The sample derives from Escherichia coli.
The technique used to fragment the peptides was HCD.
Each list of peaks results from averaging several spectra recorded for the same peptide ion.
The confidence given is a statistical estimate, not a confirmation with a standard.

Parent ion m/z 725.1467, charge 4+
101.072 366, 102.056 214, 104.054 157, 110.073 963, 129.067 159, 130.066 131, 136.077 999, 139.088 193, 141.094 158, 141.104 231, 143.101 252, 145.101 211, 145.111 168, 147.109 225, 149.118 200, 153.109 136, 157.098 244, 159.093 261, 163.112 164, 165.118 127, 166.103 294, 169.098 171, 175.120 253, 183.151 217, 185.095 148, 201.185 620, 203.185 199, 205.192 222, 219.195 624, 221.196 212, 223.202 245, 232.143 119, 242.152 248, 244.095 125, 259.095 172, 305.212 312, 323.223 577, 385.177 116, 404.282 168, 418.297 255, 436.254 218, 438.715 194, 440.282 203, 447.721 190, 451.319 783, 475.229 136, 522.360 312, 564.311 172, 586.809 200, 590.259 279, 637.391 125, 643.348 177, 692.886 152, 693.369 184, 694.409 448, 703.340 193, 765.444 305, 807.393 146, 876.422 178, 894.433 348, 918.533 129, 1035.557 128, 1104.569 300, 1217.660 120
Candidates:
1) (itraq8)-MQENSPLLQLQNVGYLAGDAK(itraq8) (near certain, 99%)
PTMs: an iTRAQ 8-plex tag on the N-terminus and an iTRAQ 8-plex tag on K21
Molecular formula: C113[13C]14H209N33[15N]2O39S
Theoretical neutral mass: 2896.5578 Da
Bond coverage: 12 of 20
Protein's organism: Escherichia coli
Residues the ladder does not order: P6-L7, Q9-L16
Ion assignments: imm. Q (101.072); imm. E (102.056); imm. M (104.054); imm. Y (136.077); LAG internal (242.152); AGD internal (244.095); cleaved tag (305.212); b1 (436.254); y1 (451.319); y2 (522.360); b2 (564.311); y3 (637.391); b3 (693.369); y4 (694.409); y5 (765.444); b4 (807.393); b5-H2O (876.422); b5 (894.433); b7 (1104.569); b8 (1217.660)